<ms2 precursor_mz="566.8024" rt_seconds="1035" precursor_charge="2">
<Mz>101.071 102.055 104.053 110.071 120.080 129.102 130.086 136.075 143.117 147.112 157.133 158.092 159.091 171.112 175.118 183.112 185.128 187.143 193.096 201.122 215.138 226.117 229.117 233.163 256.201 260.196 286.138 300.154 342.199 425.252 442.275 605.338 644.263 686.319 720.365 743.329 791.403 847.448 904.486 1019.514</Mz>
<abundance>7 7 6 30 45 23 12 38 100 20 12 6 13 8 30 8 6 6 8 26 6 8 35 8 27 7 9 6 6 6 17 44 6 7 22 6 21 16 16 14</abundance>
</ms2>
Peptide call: IDLADYPAVR [secure]
Molecular formula: C51H81N13O16 | Theoretical neutral mass: 1131.5924 Da | Mass error: -1.9 ppm | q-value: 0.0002 | Measured neutral mass: 1131.590 Da
Annotated peaks: 136.08: imm Y | 143.12: int(AV-CO) | 157.13: int(LA-CO) | 158.09: y1-NH3 | 171.11: int(AV) | 175.12: y1 | 185.13: int(LA) | 201.12: a2 | 229.12: b2 | 300.15: int(DLA) | 342.20: b3 | 425.25: y4-NH3 | 442.28: y4 | 605.34: y5 | 720.37: y6 | 791.40: y7 | 904.49: y8 | 1019.51: y9

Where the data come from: Digest: trypsin. Acquisition: HCD on Q Exactive HF.